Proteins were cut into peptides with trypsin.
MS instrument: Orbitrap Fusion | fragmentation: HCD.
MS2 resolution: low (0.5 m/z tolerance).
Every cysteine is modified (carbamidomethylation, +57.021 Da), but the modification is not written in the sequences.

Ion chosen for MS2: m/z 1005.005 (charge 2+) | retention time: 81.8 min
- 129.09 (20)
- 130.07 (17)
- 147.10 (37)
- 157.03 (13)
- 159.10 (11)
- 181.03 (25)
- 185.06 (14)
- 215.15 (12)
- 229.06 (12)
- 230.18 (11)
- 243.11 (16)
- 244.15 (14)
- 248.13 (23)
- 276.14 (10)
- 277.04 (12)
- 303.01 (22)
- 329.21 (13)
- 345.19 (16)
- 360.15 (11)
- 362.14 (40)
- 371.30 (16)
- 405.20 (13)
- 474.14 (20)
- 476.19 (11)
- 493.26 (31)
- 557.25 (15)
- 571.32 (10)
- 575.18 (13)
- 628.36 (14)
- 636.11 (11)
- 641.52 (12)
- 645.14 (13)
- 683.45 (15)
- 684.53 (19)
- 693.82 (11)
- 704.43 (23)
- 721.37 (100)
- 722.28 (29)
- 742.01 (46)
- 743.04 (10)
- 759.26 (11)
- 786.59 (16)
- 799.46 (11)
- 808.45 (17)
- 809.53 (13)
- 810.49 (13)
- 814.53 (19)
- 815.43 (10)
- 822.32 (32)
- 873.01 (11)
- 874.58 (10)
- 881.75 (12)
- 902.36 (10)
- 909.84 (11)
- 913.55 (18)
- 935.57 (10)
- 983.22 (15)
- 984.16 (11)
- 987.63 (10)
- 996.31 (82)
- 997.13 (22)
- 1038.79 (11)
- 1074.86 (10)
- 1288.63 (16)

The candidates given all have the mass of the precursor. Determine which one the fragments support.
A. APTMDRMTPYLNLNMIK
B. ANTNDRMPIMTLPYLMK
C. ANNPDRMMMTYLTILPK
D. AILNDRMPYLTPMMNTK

Select D (AILNDRMPYLTPMMNTK).

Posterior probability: 0.99
Matched peaks: y1 +K = 147.10; y2 +T = 248.13; y3 +N = 362.14; y4 +M = 493.26; y6 +PM = 721.37; y7 +T = 822.32; y8 +L = 935.57; y12 2+ = 742.01; y13 2+ +D = 799.46; b2 +AI = 185.06; b6 = 683.45; b7 +M = 814.53; b11 = 1288.63; y1-H2O = 129.09; y3-NH3 = 345.19; y4-NH3 = 476.19; a2 = 157.03; precursor-H2O 2+ = 996.31; y6 M+1 = 722.28; b7 M+1 = 815.43